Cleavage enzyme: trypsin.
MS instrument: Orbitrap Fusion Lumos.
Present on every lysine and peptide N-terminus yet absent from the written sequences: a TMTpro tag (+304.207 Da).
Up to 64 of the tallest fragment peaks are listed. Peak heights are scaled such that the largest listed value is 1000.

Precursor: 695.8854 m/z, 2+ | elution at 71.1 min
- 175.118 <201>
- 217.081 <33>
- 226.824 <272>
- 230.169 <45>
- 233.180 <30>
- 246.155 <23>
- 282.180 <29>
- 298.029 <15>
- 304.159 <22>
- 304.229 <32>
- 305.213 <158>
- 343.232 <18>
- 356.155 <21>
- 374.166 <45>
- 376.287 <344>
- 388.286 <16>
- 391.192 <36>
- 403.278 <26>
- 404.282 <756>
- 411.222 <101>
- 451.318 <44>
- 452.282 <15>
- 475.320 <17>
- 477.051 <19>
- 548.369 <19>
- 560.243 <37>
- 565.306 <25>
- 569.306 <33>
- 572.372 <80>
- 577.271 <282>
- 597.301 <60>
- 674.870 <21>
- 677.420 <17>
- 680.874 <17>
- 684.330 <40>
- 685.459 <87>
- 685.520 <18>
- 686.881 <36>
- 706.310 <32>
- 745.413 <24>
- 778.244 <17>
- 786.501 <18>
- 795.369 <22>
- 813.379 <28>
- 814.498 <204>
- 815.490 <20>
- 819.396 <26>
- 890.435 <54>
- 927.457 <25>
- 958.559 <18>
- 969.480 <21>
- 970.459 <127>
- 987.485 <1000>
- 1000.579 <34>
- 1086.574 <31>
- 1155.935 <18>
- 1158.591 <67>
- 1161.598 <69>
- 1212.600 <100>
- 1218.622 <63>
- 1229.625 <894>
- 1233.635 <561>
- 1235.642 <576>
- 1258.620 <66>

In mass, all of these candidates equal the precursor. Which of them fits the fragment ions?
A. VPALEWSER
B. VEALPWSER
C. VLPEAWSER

Answer: A (VPALEWSER).

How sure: 99%
What each peak is:
y1: 175.118
int(SE): 217.081
int(PAL): 282.180
y2: 304.159
tag ion: 305.213
y3-NH3: 374.166
a1: 376.287
y3: 391.192
b1: 404.282
int(PALE): 411.222
y4-NH3: 560.243
b3: 572.372
y4: 577.271
int(PALEW): 597.301
int(PALEWS): 684.330
b4: 685.459
precursor-H2O 2+: 686.881
y5: 706.310
a5: 786.501
b5: 814.498
y6: 819.396
y7: 890.435
y8-H2O: 969.480
y8-NH3: 970.459
y8: 987.485
b6: 1000.579